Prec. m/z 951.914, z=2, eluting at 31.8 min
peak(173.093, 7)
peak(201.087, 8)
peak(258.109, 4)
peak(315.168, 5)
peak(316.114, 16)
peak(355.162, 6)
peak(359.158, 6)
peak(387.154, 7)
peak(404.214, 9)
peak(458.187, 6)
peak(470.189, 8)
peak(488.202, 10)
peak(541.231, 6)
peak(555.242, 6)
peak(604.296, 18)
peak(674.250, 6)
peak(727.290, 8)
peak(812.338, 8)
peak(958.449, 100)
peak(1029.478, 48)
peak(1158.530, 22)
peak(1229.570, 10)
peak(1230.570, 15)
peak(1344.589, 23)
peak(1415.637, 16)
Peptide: AEDTAADAEAPAADAEAADK
Confidence: 99%
Mods: none | Chemical formula: C76H119N21O36 | Neutral mass: 1901.813 Da | Stretches of unproven order: A1-E2, T4-A5, P11-D14, A15-E16, A17-K20
Fragment annotation:
ion	m/z
y10	958.45
y11	1029.48
y14	1344.59
y12	1158.53
y6	604.30
b3	316.11
y15	1415.64
y13 13C	1230.57
b5	488.20
y13	1229.57
y4	404.21
b2	201.09
b8-H2O	727.29
b5-H2O	470.19
internal ADAE	387.15
a2	173.09
internal PAADAE	555.24
b6-H2O	541.23
internal DTAA	359.16
internal PAAD	355.16
y3-H2O	315.17
internal AAD	258.11

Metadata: Protein cleavage by trypsin. Tandem mass spectra were obtained on Q Exactive by means of HCD fragmentation.